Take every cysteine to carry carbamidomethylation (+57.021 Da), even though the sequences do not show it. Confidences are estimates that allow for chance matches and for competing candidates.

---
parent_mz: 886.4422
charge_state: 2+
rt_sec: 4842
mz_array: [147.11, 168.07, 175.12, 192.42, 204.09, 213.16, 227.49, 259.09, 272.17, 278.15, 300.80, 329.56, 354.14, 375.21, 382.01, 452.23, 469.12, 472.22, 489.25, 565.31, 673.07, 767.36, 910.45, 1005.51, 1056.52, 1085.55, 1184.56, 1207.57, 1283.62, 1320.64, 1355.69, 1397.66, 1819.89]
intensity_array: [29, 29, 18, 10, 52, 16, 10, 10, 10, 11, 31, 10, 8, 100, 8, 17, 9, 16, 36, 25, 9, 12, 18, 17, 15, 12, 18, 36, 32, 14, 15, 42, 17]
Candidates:
- KGEHLSDAFAQVNPMK: 99%
PTMs: none
Bond coverage: 9 of 15
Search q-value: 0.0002
Species: Rattus norvegicus
Precursor neutral mass: 1770.870 Da
Annotated peaks: 147.11 -> y1; 278.15 -> y2; 375.21 -> y3; 452.23 -> b4; 472.22 -> y4-NH3; 489.25 -> y4; 565.31 -> b5; 767.36 -> b7; 1005.51 -> y9; 1056.52 -> b10; 1184.56 -> b11; 1207.57 -> y11; 1283.62 -> b12; 1320.64 -> y12; 1397.66 -> b13

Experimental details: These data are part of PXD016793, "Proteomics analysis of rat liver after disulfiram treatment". The specimen is from Rattus norvegicus. Sample conditions: strain: Sprague-Dawley; material: liver; treatment: none (standard diet alone); dose: 0 mg/kg body weight; medium: standard diet; time: 12 weeks. Proteins were digested with trypsin. Fragmentation was carried out by HCD, with Q Exactive as the instrument.